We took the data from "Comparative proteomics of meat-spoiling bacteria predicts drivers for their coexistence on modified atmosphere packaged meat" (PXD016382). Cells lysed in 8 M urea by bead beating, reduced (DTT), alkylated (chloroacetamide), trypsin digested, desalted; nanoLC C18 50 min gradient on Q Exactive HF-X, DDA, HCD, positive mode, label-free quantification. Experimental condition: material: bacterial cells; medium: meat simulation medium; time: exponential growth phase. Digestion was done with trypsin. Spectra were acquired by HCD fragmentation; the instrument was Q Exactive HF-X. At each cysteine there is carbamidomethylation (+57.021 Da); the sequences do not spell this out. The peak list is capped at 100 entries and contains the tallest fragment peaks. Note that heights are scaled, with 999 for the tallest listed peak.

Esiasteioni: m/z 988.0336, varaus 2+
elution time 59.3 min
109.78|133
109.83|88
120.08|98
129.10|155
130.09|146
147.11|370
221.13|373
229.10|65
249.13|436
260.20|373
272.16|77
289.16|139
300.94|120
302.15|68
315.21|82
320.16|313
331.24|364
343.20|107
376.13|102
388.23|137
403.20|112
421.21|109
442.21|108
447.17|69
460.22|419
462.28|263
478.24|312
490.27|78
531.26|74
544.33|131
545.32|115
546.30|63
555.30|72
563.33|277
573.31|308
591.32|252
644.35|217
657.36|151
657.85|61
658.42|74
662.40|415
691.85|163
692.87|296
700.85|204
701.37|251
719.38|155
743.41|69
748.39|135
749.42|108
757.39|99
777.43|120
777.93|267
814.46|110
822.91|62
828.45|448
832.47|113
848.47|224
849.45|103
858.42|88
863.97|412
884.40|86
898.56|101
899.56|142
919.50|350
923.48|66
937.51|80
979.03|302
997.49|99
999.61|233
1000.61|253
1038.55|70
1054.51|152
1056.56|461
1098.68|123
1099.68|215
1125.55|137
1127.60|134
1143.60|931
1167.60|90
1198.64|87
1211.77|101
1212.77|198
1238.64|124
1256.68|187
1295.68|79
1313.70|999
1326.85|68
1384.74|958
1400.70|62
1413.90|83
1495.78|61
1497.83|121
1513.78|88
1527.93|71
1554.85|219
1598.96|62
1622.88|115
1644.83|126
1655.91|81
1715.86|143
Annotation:
- 147.11: y1 +K
- 260.20: y2 +I
- 331.24: y3 +A
- 462.28: y4 +M
- 662.40: y6 +SL
- 777.43: y7 +D
- 848.47: y8 +A
- 1143.60: y11 +SHA
- 1256.68: y12 +I
- 1313.70: y13 +G
- 657.36: y13^2
- 1384.74: y14 +A
- 692.87: y14^2
- 1497.83: y15 +I
- 749.42: y15^2
- 1554.85: y16 +G
- 777.93: y16^2
- 1655.91: y17 +T
- 828.45: y17^2
- 863.97: y18^2 +A
- 937.51: y19^2 +F
- 249.13: b2 +TF
- 320.16: b3 +A
- 421.21: b4 +T
- 478.24: b5 +G
- 591.32: b6 +I
- 719.38: b8 +AG
- 832.47: b9 +I
- 919.50: b10 +S
- 1056.56: b11 +H
- 1127.60: b12 +A
- 1198.64: b13 +A
- 1400.70: b15 +DS
- 700.85: b15^2
- 1513.78: b16 +L
- 757.39: b16^2
- 1644.83: b17 +M
- 822.91: b17^2
- 1715.86: b18 +A
- 129.10: y1-18
- 130.09: y1-17
- 302.15: b3-18
- 403.20: b4-18
- 460.22: b5-18
- 573.31: b6-18
- 644.35: b7-18
- 701.37: b8-18
- 814.46: b9-18
- 1038.55: b11-18
- 555.30: b12-18^2
- 691.85: b15-18^2
- 1495.78: b16-18
- 748.39: b16-18^2
- 221.13: a2
- 563.33: a6
- 979.03: precursor-18^2
- 272.16: internal TGI
- 343.20: internal ATGI
- 120.08: immonium F
ID: TFATGIAGISHAADSLMAIK
Confidence: confident
Formula: C87H143N23O27S; Theoretical neutral mass: 1974.0244 Da; Error: +14.3 ppm; Intensity explained: 76%; Measured neutral mass: 1974.053 Da; Stretches of unproven order: none
Likely co-fragmented peptide: NNM(+15.99)ANSLLVTGAILGVNVR/2 at m/z 986.55, with b2 229.10, b3 376.13, y3 388.23, b4 447.17, y5 544.33, y9 898.56, y10 999.61, y11 1098.68, y12 1211.77